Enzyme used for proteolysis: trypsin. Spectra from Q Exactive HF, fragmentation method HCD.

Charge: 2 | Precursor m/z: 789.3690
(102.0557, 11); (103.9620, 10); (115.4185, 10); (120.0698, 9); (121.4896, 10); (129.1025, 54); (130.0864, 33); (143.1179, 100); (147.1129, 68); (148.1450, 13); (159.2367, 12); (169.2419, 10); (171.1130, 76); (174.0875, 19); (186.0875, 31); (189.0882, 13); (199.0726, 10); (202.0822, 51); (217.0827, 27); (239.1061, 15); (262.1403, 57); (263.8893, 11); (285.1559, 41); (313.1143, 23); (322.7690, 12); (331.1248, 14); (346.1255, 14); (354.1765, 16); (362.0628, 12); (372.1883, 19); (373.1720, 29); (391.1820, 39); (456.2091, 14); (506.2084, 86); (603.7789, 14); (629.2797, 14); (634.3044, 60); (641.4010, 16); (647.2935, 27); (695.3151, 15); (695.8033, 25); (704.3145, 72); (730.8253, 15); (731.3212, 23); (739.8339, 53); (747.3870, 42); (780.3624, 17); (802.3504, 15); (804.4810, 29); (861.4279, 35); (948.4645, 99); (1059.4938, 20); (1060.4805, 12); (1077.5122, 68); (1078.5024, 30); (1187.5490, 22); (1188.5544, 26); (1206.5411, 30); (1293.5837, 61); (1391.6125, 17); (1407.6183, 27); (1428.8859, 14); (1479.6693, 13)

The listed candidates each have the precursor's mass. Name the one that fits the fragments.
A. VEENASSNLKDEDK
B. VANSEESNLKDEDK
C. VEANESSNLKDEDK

It's B: VANSEESNLKDEDK. Counting the matched b and y ions gives 10 for A, 20 for B and 10 for C.

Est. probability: 99%
Peaks accounted for: 102.0557 -> Imm-E, 129.1025 -> y1-H2O, 130.0864 -> y1-NH3, 143.1179 -> a2, 147.1129 -> y1, 171.1130 -> b2, 174.0875 -> int. NS-CO, 186.0875 -> int. AN, 189.0882 -> int. SE-CO, 199.0726 -> int. SE-H2O, 202.0822 -> int. NS, 217.0827 -> int. SE, 262.1403 -> y2, 285.1559 -> b3, 313.1143 -> int. NSE-H2O, 331.1248 -> int. NSE, 346.1255 -> int. SEE, 354.1765 -> b4-H2O, 372.1883 -> b4, 373.1720 -> y3-H2O, 391.1820 -> y3, 506.2084 -> y4, 603.7789 -> y10++, 634.3044 -> y5, 647.2935 -> y11++, 695.3151 -> y12-H2O++, 695.8033 -> y12-NH3++, 704.3145 -> y12++, 730.8253 -> y13-H2O++, 731.3212 -> y13-NH3++, 739.8339 -> y13++, 747.3870 -> y6, 780.3624 -> prec-H2O++, 861.4279 -> y7, 948.4645 -> y8, 1059.4938 -> y9-H2O, 1060.4805 -> y9-NH3, 1077.5122 -> y9, 1187.5490 -> b11, 1188.5544 -> b11 M+1, 1206.5411 -> y10, 1293.5837 -> y11, 1407.6183 -> y12